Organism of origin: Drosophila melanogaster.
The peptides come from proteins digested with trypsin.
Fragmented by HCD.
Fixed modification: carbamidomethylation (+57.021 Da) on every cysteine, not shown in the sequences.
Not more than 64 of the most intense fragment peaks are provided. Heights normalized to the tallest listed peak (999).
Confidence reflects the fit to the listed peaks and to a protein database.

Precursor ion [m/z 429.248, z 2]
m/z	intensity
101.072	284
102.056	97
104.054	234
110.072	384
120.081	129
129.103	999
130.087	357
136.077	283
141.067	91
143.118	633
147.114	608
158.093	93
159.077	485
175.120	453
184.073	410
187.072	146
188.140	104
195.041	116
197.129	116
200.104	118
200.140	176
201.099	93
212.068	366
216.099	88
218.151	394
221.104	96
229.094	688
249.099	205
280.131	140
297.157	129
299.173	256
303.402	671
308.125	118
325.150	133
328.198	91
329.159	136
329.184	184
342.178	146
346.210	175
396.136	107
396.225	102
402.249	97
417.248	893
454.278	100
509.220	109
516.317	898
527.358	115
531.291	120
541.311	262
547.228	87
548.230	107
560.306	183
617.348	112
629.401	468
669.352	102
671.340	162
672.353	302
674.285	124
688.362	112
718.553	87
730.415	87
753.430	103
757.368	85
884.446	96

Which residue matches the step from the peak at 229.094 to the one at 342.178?
A residue mass of 113.084, that of leucine or isoleucine (L/I), matches the observed gap of 113.084.

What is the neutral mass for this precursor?
Using (m/z − 1.00728) × 2, the mass is 856.481 Da.

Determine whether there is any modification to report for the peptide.
No, none.

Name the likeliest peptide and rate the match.
NNIVAQAK (confidence 99%)

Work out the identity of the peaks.
101.07 immonium Q, 129.10 y1-H2O, 130.09 y1-NH3, 147.11 y1, 200.14 y2-H2O, 201.10 a2, 212.07 b2-NH3, 218.15 y2, 229.09 b2, 299.17 VAQ internal, 325.15 b3-NH3, 328.20 y3-H2O, 329.18 y3-NH3, 342.18 b3, 346.21 y3, 417.25 y4, 516.32 y5, 629.40 y6